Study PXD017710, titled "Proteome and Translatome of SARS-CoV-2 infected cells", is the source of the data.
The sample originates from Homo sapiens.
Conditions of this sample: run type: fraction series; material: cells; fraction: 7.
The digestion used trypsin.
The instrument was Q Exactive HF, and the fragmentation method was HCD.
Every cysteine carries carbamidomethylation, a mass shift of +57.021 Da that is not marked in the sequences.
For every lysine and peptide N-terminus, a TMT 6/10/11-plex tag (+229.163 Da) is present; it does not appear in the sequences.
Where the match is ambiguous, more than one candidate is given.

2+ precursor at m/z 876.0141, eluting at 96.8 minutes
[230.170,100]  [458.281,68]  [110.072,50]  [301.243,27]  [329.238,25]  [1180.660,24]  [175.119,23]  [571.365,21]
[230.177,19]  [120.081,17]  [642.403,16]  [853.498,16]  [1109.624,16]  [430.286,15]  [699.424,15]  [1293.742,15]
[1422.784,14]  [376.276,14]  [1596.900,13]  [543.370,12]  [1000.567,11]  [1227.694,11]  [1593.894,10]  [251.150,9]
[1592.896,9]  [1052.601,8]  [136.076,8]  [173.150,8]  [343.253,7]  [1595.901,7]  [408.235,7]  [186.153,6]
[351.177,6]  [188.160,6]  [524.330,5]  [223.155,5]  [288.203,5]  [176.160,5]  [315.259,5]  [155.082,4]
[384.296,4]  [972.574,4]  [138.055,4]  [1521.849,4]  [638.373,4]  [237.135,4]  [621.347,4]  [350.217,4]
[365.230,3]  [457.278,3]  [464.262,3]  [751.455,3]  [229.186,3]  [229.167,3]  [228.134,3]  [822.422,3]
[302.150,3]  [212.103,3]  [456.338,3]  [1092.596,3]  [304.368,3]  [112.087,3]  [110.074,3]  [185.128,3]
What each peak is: [(230.170, "tag ion"), (458.281, "b2"), (110.072, "immonium H"), (301.243, "a1"), (329.238, "b1"), (1180.660, "y11"), (175.119, "y1"), (571.365, "b3"), (120.081, "immonium F"), (642.403, "b4"), (853.498, "b7"), (1109.624, "y10"), (430.286, "a2"), (699.424, "b5"), (1293.742, "y12"), (1422.784, "y13"), (543.370, "a3"), (1000.567, "b8"), (1227.694, "b10"), (251.150, "internal HL"), (1052.601, "y9"), (408.235, "y3-NH3"), (351.177, "internal NVH"), (524.330, "y4"), (223.155, "internal HL-CO"), (288.203, "y2"), (155.082, "internal GP"), (972.574, "a8"), (638.373, "y5"), (237.135, "internal VH"), (621.347, "y5-NH3"), (350.217, "internal VHL"), (464.262, "internal INVH"), (751.455, "y6"), (228.134, "internal IN"), (302.150, "internal PGF"), (212.103, "internal GPG"), (1092.596, "y10-NH3"), (112.087, "immonium R-NH3"), (185.128, "internal IA")]
Peptide matches: {"VEIAGPGFINVHLR": 0.99}
PTMs: only the fixed ones
Molecular formula: C78[13C]4H132N21[15N]O20
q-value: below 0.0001
Protein: Arginine--tRNA ligase, cytoplasmic (RARS1, P54136)
Protein positions: 154-167
Precursor neutral mass: 1750.014 Da
Order not fixed by the main ion series: P6-G7, V11-H12